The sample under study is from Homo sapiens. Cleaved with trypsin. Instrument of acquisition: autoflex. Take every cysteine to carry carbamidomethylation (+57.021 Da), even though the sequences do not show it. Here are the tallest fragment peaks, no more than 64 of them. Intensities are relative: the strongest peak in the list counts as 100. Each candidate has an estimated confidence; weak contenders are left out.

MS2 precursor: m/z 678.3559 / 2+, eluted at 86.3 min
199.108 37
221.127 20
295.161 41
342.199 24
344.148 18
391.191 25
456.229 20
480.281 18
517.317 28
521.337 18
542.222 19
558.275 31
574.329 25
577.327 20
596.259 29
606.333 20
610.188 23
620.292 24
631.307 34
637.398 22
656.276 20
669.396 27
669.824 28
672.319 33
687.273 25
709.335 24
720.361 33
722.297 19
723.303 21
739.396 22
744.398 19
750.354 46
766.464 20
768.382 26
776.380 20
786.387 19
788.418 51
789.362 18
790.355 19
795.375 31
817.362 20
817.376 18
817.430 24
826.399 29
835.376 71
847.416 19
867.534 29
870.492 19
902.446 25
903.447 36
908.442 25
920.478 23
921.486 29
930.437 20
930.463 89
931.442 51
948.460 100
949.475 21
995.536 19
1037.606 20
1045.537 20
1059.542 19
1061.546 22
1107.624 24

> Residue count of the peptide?
It contains 11 residues.

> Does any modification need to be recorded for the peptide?
Modifications to report: none.

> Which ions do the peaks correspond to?
ion	m/z
y2	295.161
internal DLL	342.199
b3	391.191
y4	521.337
b6	720.361
b7-18	817.376
b7	835.376
b8-18	930.463
b8-17	931.442
b8	948.460
b9	1061.546

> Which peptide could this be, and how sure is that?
{"LYNTLDDLLLY": 0.98}

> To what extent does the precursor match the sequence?
m/z calculated: 678.3583. Resulting error: -3.5 ppm.

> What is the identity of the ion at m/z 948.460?
The ion b8 gives the peak at m/z 948.460; it corresponds to the first 8 residues (LYNTLDDL), charge 1+.

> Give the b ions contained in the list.
b3, b6, b7, b8 and b9.